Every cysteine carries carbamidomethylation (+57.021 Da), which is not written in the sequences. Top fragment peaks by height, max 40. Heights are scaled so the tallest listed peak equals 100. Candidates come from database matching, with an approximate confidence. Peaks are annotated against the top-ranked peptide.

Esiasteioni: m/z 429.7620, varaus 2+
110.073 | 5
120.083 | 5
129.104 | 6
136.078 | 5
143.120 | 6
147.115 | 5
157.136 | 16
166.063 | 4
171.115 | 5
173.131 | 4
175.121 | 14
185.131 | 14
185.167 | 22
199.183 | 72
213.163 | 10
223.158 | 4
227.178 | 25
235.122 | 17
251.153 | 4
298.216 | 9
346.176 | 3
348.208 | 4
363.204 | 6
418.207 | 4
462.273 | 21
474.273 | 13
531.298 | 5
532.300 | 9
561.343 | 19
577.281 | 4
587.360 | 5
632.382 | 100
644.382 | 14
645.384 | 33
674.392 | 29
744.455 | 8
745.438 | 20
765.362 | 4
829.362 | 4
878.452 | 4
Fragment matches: 175.121 y1 | 474.273 y4 | 587.360 y5 | 674.392 y6 | 185.131 b2 | 157.136 a2
Candidate: IASLGIER
Reliability: 90%
Close rivals: IASLKAQQ (prob. 5%)
Formula: C37H67N11O12 | Monoisotopic mass: 857.4971 Da | Precursor error: +14.4 ppm | Bond coverage: 4 of 7 | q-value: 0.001 | Observed mass: 857.509 Da | Order not fixed by the main ion series: I1-A2, G5-E7

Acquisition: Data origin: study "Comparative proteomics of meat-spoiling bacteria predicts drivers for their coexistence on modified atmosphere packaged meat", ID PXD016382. Sample details: material: bacterial cells; medium: meat simulation medium; time: exponential growth phase. Enzyme: trypsin. The instrument was Q Exactive HF-X, and the fragmentation method was HCD.